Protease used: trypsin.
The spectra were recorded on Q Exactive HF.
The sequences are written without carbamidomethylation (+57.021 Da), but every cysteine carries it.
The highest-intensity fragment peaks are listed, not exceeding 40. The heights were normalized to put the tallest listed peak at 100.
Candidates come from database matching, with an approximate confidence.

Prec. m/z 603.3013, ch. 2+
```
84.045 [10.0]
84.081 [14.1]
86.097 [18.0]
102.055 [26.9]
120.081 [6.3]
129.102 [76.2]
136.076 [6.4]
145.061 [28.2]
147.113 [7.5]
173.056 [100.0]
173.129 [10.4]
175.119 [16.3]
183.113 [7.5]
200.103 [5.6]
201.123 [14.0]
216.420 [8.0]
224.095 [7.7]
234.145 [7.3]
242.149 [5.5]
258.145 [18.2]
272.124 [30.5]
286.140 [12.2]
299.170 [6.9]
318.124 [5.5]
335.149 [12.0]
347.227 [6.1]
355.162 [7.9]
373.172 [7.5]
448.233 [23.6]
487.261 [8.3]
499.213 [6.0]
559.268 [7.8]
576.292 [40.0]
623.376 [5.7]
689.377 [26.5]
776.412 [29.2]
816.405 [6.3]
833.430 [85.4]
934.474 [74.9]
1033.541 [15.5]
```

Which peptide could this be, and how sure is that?
[Carbamyl]-EVTGSIQLCR
Confidence: strong
Alternatives: none close

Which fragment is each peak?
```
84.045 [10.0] [immonium E-H2O]
84.081 [14.1] [unassigned]
86.097 [18.0] [immonium L/I]
102.055 [26.9] [immonium E]
120.081 [6.3] [unassigned]
129.102 [76.2] [unassigned]
136.076 [6.4] [unassigned]
145.061 [28.2] [a1+]
147.113 [7.5] [unassigned]
173.056 [100.0] [b1+]
173.129 [10.4] [int(VT-CO)]
175.119 [16.3] [y1+]
183.113 [7.5] [int(VT-H2O)]
200.103 [5.6] [unassigned]
201.123 [14.0] [int(VT)]
216.420 [8.0] [unassigned]
224.095 [7.7] [unassigned]
234.145 [7.3] [unassigned]
242.149 [5.5] [int(IQ)]
258.145 [18.2] [int(VTG)]
272.124 [30.5] [b2+]
286.140 [12.2] [unassigned]
299.170 [6.9] [unassigned]
318.124 [5.5] [y2-NH3+]
335.149 [12.0] [y2+]
347.227 [6.1] [unassigned]
355.162 [7.9] [b3-H2O+]
373.172 [7.5] [b3+]
448.233 [23.6] [y3+]
487.261 [8.3] [unassigned]
499.213 [6.0] [b5-H2O+]
559.268 [7.8] [y4-NH3+]
576.292 [40.0] [y4+]
623.376 [5.7] [unassigned]
689.377 [26.5] [y5+]
776.412 [29.2] [y6+]
816.405 [6.3] [y7-NH3+]
833.430 [85.4] [y7+]
934.474 [74.9] [y8+]
1033.541 [15.5] [y9+]
```